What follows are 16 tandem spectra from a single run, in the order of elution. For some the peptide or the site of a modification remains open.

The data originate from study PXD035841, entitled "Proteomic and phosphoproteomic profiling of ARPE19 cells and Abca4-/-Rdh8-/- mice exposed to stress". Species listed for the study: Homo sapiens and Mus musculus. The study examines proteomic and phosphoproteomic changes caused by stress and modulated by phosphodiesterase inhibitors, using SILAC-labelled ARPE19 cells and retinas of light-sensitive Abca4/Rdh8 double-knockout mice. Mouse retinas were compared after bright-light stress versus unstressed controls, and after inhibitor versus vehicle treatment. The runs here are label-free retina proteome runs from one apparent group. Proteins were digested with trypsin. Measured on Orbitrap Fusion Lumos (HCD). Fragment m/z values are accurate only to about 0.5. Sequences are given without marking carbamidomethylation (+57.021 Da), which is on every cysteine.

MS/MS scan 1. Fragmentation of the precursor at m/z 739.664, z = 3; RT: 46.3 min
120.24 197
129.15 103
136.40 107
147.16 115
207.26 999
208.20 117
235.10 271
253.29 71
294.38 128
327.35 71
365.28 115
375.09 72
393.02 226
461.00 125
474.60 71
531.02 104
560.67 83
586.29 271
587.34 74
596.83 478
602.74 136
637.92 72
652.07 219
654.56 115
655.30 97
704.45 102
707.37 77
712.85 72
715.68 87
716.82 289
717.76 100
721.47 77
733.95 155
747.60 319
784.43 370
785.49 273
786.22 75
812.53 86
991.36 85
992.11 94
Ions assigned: 147.16 = y(1) +K | 294.38 = y(2) +F | 365.28 = y(3) +A | 596.83 = y(12)++ | 654.56 = y(13)++ +D | 747.60 = y(15)++ +SV | 991.36 = y(19)++ | 235.10 = b(2) +SF | 129.15 = y(1)-H2O | 207.26 = a(2) | 120.24 = imm F
Ranked matches:
  SFDDEESVDGNRPSSAASAFK selected as M+1	0.85

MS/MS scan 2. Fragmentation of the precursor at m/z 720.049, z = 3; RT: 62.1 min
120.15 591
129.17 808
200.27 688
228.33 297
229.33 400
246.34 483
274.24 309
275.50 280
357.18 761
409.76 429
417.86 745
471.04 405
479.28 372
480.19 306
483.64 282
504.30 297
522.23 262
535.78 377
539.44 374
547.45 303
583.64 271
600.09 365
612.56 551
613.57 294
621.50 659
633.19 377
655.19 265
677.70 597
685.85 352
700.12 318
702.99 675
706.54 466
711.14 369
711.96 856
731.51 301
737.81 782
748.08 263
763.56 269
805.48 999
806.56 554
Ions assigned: 274.24 = y(2) +VR | 504.30 = y(4) +ET | 633.19 = y(5) +E | 805.48 = y(7) +GD | 228.33 = b(2) +NL | 417.86 = b(7)++ | 483.64 = b(8)++ +M | 547.45 = b(9)++ +Q | 677.70 = b(11)++ +FL | 763.56 = b(13)++ +GD | 200.27 = a(2) | 120.15 = imm F | 806.56 = y(7) isotope
Ranked matches:
  NLKPIK[Carbamyl]PMQFLGDEETVR	0.65
  NLK[Carbamyl]PIKPMQFLGDEETVR	0.20
The site of the modification is ambiguous.

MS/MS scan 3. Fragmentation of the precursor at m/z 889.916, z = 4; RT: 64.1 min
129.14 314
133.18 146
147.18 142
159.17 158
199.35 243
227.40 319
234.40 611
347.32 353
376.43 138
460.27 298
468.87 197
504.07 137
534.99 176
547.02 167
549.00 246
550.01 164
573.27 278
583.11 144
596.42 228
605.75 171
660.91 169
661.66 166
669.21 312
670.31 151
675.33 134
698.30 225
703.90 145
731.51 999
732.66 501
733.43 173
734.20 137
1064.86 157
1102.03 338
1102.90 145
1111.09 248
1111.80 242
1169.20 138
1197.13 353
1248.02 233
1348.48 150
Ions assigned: 147.18 = y(1) +K | 234.40 = y(2) +S | 347.32 = y(3) +I | 460.27 = y(4) +L | 573.27 = y(5) +L | 731.51 = y(7) +GT | 504.07 = y(10)++ +SGM | 583.11 = y(12)++ +TG | 547.02 = b(4) | 468.87 = b(7)++ +NCD | 549.00 = b(8)++ +C | 669.21 = b(10)++ +LQ | 1111.09 = b(18)++ | 129.14 = y(1)-H2O | 1102.03 = b(18)-H2O++ | 732.66 = y(7) isotope
Ranked matches:
  KECENCDCLQGFQLTHSLGGGTGSGMGTLLISK selected as M+1	0.85

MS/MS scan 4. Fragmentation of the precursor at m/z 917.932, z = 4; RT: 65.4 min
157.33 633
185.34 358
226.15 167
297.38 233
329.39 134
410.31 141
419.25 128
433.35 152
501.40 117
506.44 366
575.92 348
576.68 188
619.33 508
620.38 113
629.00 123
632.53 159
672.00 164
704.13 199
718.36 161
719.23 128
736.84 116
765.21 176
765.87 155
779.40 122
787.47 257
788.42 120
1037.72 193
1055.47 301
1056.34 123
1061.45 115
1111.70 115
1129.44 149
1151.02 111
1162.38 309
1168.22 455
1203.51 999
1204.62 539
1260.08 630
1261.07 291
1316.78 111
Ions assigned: 506.44 = y(4) | 619.33 = y(5) +L | 718.36 = y(6) +V | 1037.72 = y(9) +GM[Oxidation]D | 575.92 = y(10)++ +L | 632.53 = y(11)++ +I | 1129.44 = y(29)+++ | 1162.38 = y(30)+++ +V | 185.34 = b(2) +AI | 672.00 = b(12)++ | 1168.22 = b(20)++ | 779.40 = b(20)+++ | 1203.51 = b(21)++ +A | 1260.08 = b(22)++ +I | 329.39 = y(3)-NH3 | 157.33 = a(2) | 1055.47 = b(18)++ or b(28)+++ | 1316.78 = b(23)++ or y(12)-H2O | 620.38 = y(5) isotope
Ranked matches:
  AIVDCGFEHPSEVQ[Deamidated]HECIPQAILGM[Oxidation]DVLCQAK	0.55
  AIVDCGFEHPSEVQHECIPQ[Deamidated]AILGM[Oxidation]DVLCQAK	0.10
  AIVDCGFEHPSEVQHECIPQAILGM[Oxidation]DVLCQAK selected as M+1	0.10

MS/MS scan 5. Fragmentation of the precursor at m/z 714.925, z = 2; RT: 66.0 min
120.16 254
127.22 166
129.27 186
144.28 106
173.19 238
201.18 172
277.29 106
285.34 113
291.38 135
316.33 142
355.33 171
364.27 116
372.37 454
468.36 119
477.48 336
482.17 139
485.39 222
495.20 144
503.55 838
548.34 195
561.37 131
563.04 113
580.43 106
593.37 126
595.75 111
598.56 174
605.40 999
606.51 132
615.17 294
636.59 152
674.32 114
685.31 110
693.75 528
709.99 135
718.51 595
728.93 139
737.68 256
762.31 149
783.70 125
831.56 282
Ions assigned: 291.38 = y(3) +SGK | 477.48 = y(5) +GE | 548.34 = y(6) +A | 605.40 = y(7) +G | 718.51 = y(8) +L | 831.56 = y(9) +L | 615.17 = y(12)++ +K[Carbamyl]LL | 201.18 = b(2) +TV | 372.37 = b(3) +K[Carbamyl] | 485.39 = b(4) +L | 598.56 = b(5) +L | 129.27 = y(1)-H2O | 355.33 = b(3)-NH3 | 468.36 = b(4)-NH3 | 580.43 = b(5)-H2O | 173.19 = a(2) | 606.51 = y(7) isotope
Ranked matches:
  TVK[Carbamyl]LLLLGAGESGK	0.90

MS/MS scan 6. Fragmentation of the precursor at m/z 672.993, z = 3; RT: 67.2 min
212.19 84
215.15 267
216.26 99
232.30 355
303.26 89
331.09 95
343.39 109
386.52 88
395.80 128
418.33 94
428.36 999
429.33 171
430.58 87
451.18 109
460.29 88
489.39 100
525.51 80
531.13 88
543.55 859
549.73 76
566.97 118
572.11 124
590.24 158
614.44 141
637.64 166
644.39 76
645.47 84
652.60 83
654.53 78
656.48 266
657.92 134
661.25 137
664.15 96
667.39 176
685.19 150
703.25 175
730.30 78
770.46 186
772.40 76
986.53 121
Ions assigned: 232.30 = y(2) +GR | 331.09 = y(3) +V | 428.36 = y(4) +P | 543.55 = y(5) +D | 656.48 = y(6) +I | 770.46 = y(7) +N | 986.53 = y(9) +TN[Deamidated] | 614.44 = y(11)++ +QI | 657.92 = y(12)++ +S | 303.26 = b(3) +ACA | 418.33 = b(4) +D | 489.39 = b(5) +A | 590.24 = b(6) +T | 703.25 = b(7) +L | 566.97 = b(11)++ | 772.40 = b(8)-H2O | 667.39 = precursor-H2O+++ | 429.33 = y(4) isotope
Ranked matches:
  ACADATLSQITN[Deamidated]NIDPVGR	0.70
  ACADATLSQ[Deamidated]ITNNIDPVGR	0.15
  ACADATLSQITNN[Deamidated]IDPVGR	0.10
The site of the modification is ambiguous.

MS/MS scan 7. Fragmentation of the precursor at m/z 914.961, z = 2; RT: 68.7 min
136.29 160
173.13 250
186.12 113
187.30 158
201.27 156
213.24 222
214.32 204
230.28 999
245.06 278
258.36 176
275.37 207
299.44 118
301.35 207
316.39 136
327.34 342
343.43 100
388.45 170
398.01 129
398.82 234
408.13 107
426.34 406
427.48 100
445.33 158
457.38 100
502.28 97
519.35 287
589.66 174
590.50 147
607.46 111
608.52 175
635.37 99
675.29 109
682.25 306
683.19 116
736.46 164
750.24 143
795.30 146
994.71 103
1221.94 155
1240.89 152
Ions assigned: 275.37 = y(2) +QK | 388.45 = y(3) +I | 519.35 = y(4) +M | 682.25 = y(5) +Y | 994.71 = y(8) +AQL | 1221.94 = y(10) +QV | 201.27 = b(2) +SL | 316.39 = b(3) +D | 445.33 = b(4) +E | 608.52 = b(5) +Y | 736.46 = b(6) +Q | 258.36 = y(2)-NH3 | 173.13 = a(2) | 136.29 = imm Y | 683.19 = y(5) isotope
Ranked matches:
  SLDEYQVAQLYMIQK	0.99

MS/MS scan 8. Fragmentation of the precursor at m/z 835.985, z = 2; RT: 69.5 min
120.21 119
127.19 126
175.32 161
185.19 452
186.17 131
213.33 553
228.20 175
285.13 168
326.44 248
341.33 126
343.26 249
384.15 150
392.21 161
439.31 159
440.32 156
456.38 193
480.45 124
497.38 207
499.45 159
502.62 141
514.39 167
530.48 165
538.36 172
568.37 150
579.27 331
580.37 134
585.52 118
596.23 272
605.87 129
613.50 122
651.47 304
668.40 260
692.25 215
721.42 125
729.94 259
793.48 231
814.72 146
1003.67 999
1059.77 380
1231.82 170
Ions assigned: 175.32 = y(1) +R | 579.27 = y(4) +FQE | 692.25 = y(5) +I | 793.48 = y(6) +T | 1003.67 = y(8) +PI | 502.62 = y(8)++ | 1231.82 = y(10) +GK[Carbamyl] | 729.94 = y(12)++ +IN | 213.33 = b(2) +LV | 326.44 = b(3) +I | 497.38 = b(5) +NG | 668.40 = b(6) +K[Carbamyl] | 480.45 = b(5)-NH3 | 651.47 = b(6)-NH3 | 185.19 = a(2) | 120.21 = imm F | 580.37 = y(4) isotope
Ranked matches:
  LVINGK[Carbamyl]PITIFQER	0.90

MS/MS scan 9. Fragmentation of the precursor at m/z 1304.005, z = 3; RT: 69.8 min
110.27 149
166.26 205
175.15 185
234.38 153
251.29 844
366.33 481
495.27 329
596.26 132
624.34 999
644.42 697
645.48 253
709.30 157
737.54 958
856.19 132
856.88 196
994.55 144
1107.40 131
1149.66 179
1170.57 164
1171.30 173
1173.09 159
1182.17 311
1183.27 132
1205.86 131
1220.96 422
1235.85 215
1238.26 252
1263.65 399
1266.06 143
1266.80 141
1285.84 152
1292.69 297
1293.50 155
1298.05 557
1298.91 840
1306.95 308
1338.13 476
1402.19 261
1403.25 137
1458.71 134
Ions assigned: 175.15 = y(1) +R | 644.42 = y(6) | 856.88 = y(8) +PD | 1170.57 = y(11) +VSK | 1285.84 = y(12) +D | 1182.17 = y(21)++ | 1338.13 = y(24)++ +AQI | 1402.19 = y(25)++ +Q | 1458.71 = y(26)++ +L | 1220.96 = y(32)+++ | 1266.80 = y(33)+++ +H | 251.29 = b(2) +LH | 366.33 = b(3) +D | 495.27 = b(4) +E | 624.34 = b(5) +E | 737.54 = b(6) +I | 994.55 = b(8) +QE | 1235.85 = b(10) +LQ | 1306.95 = b(11) +A | 1149.66 = b(19)++ | 1263.65 = b(21)++ +ID | 1298.05 = precursor-H2O+++ | 110.27 = imm H | 645.48 = y(6) isotope
Ranked matches:
  LHDEEIQELQAQIQEQ[Deamidated]HVQIDVDVSKPDLTAALR	0.30
  LHDEEIQELQAQIQEQHVQ[Deamidated]IDVDVSKPDLTAALR	0.25
  LHDEEIQELQAQIQ[Deamidated]EQHVQIDVDVSKPDLTAALR	0.25
  LHDEEIQELQAQ[Deamidated]IQEQHVQIDVDVSKPDLTAALR	0.15
The site of the modification is ambiguous.

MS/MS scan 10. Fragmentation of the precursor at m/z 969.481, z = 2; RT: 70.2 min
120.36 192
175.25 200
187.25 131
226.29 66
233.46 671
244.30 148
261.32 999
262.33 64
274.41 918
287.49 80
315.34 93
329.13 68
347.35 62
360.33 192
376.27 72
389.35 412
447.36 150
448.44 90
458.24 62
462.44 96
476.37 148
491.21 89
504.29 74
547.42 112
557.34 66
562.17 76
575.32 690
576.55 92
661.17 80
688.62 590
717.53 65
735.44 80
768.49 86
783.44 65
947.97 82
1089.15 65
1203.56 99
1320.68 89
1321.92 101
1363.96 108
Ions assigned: 175.25 = y(1) +R | 274.41 = y(2) +V | 389.35 = y(3) +D | 688.62 = y(5) +LW | 1203.56 = y(10) | 261.32 = b(2) +LF | 360.33 = b(3) +V | 447.36 = b(4) +S | 504.29 = b(5) +G | 735.44 = b(7) +AC | 717.53 = b(7)-H2O | 233.46 = a(2) | 476.37 = a(5) | 547.42 = a(6) | 575.32 = y(4) or b(6) | 1363.96 = y(11) or b(13) | 120.36 = imm F
Ranked matches:
  LFVSGACDASAK[Carbamyl]LWDVR	0.90

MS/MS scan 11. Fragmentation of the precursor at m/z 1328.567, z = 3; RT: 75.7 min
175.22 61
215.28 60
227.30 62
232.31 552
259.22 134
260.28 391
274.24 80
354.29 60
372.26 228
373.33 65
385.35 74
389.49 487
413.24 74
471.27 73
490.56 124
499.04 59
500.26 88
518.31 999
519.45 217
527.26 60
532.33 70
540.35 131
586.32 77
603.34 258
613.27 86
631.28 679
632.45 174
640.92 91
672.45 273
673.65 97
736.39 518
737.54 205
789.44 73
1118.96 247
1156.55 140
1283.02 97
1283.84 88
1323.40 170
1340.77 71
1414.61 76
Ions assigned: 175.22 = y(1) +R | 540.35 = y(4) +AM[Oxidation]F | 736.39 = y(6) +PV | 640.92 = y(10)++ | 1283.02 = y(23)++ | 1340.77 = y(24)++ +D | 1118.96 = y(29)+++ | 1156.55 = y(30)+++ +L | 260.28 = b(2) +CV | 389.49 = b(3) +E | 518.31 = b(4) +E | 631.28 = b(5) +L | 372.26 = b(3)-NH3 | 500.26 = b(4)-H2O | 613.27 = b(5)-H2O | 232.31 = a(2) | 603.34 = a(5) | 373.33 = b(3)-NH3 isotope | 519.45 = b(4) isotope | 632.45 = b(5) isotope | 737.54 = y(6) isotope
Ranked matches:
  CVEELPEWNFDGSSTFQSEGSN[Deamidated]SDMYLHPVAM[Oxidation]FR	0.35
  CVEELPEWNFDGSSTFQ[Deamidated]SEGSNSDMYLHPVAM[Oxidation]FR	0.25
  CVEELPEWN[Deamidated]FDGSSTFQSEGSNSDMYLHPVAM[Oxidation]FR	0.10
The site of the modification is ambiguous.

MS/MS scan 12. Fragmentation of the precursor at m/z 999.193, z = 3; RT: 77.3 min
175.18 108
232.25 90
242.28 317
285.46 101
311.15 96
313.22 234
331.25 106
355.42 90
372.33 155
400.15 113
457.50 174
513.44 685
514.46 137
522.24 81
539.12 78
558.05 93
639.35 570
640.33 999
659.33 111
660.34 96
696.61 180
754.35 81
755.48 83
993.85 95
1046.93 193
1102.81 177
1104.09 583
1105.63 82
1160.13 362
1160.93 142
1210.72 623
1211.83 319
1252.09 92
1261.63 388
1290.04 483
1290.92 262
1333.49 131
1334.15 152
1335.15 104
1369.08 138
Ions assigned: nothing assigned
Ranked matches: not identified

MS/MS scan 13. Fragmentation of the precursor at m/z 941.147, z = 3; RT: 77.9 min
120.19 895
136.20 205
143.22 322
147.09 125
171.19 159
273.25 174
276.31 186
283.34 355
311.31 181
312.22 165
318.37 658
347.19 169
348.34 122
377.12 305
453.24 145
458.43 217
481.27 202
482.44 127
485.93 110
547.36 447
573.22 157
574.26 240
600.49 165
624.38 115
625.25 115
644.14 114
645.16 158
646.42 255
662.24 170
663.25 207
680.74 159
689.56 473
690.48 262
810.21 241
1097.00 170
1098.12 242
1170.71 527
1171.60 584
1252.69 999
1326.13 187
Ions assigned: 147.09 = y(1) +K | 276.31 = y(2) +E | 377.12 = y(3) +T | 547.36 = y(5) +GI | 646.42 = y(6) +V | 689.56 = y(12)++ | 1097.00 = y(19)++ | 1170.71 = y(20)++ +F | 1326.13 = y(22)++ +FY | 171.19 = b(2) +GL | 318.37 = b(3) +F | 481.27 = b(4) +Y | 624.38 = b(10)++ | 143.22 = a(2) | 453.24 = a(4) | 680.74 = y(12)-H2O++ or y(12)-NH3++ | 120.19 = imm F | 136.20 = imm Y
Ranked matches:
  GLFYFDNSFRPVPLEQTYVGITEK selected as M+1	0.90

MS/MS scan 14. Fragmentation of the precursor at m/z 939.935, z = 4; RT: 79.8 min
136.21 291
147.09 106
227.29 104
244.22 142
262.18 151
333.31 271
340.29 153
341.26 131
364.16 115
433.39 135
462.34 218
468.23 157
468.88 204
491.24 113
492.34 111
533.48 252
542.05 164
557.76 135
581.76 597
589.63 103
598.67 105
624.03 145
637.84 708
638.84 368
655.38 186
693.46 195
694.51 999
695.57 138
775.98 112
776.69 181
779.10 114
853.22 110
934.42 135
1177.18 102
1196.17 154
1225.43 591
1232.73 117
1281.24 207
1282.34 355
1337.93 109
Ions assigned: 147.09 = y(1) +K | 262.18 = y(2) +D | 333.31 = y(3) +A | 462.34 = y(4) +E | 533.48 = y(5) +A | 693.46 = y(6) +C | 853.22 = y(7) +C | 491.24 = y(8)++ +Q | 542.05 = y(9)++ +T | 598.67 = y(10)++ +L | 468.23 = b(7)++ | 581.76 = b(9)++ +PE | 637.84 = b(10)++ +L | 694.51 = b(11)++ +L | 775.98 = b(12)++ +Y | 1281.24 = b(20)++ | 1337.93 = b(21)++ +L | 244.22 = y(2)-H2O | 1232.73 = y(20)-H2O++ | 136.21 = imm Y
Ranked matches:
  RHPYFYAPELLYYAEQYNEILTQCCAEADK selected as M+1	0.70
  RHPYFYAPELLYYAEQYNEILTQ[Deamidated]CCAEADK	0.10
Deamidation and a 13C precursor both add about 1 Da.

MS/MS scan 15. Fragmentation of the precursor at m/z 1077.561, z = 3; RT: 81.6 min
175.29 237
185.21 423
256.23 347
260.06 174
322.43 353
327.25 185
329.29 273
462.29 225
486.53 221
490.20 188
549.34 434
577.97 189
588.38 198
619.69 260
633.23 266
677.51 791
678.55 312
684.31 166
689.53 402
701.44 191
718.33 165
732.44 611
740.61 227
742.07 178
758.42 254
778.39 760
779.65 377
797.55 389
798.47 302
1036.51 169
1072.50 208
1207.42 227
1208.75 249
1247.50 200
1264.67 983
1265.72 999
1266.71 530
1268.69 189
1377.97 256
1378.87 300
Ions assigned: 175.29 = y(1) +R | 322.43 = y(2) +F | 549.34 = y(4) +NI | 677.51 = y(6) +GA | 778.39 = y(7) +T | 1207.42 = y(12) | 1264.67 = y(13) +G | 633.23 = y(13)++ | 1377.97 = y(14) +I | 689.53 = y(14)++ | 758.42 = y(22)+++ | 185.21 = b(2) +LA | 256.23 = b(3) +A | 327.25 = b(4) +A | 490.20 = b(5) +Y | 718.33 = b(7) +N[Deamidated]L | 684.31 = b(13)++ | 588.38 = b(6)-NH3 | 701.44 = b(7)-NH3 | 1268.69 = b(25)-H2O++ | 462.29 = a(5) | 678.55 = y(6) isotope
Ranked matches:
  LAAAYN[Deamidated]LLQHGITNLCVIGGDGSLTGANIFR	0.95

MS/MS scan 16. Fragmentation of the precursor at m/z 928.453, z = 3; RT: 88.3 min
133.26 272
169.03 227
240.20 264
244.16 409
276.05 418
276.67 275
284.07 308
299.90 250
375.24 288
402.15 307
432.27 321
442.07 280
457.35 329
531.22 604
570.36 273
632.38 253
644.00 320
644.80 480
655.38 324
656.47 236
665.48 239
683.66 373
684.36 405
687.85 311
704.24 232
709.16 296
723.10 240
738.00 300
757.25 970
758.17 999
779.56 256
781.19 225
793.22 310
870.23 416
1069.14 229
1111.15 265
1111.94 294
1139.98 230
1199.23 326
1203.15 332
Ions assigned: 402.15 = y(3) +NLR | 531.22 = y(4) +E | 870.23 = y(7) +ILL | 684.36 = y(13)++ | 276.05 = b(2) +DC | 375.24 = b(3) +V | 432.27 = b(4) +G | 709.16 = b(13)++ | 758.17 = b(14)++ +P | 793.22 = b(15)++ +A | 757.25 = y(6) or b(7)
Ranked matches:
  DCVGPEVENACAN[Deamidated]PAAGTVILLENLR	0.30
  DCVGPEVEN[Deamidated]ACANPAAGTVILLENLR	0.25
  DCVGPEVENACANPAAGTVILLENLR selected as M+1	0.15